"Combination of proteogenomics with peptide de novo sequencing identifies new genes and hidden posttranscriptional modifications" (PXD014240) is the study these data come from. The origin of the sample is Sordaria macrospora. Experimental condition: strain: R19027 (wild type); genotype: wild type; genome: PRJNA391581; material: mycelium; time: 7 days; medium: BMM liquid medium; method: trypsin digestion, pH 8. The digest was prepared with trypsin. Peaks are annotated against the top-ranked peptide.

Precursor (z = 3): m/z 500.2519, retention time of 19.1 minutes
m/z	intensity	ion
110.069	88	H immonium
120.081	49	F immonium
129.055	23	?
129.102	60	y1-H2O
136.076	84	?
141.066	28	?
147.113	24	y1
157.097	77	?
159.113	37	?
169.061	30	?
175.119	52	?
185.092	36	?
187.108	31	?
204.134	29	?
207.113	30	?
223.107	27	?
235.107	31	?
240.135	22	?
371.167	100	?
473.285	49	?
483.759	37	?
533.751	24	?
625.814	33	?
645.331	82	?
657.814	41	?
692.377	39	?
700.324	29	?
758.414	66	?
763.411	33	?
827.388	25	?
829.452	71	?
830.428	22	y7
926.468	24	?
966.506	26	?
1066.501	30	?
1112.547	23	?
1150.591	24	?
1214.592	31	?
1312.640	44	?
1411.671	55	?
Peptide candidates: {"GGQLGGAGAAEHFAQK": "toss-up, 55%"}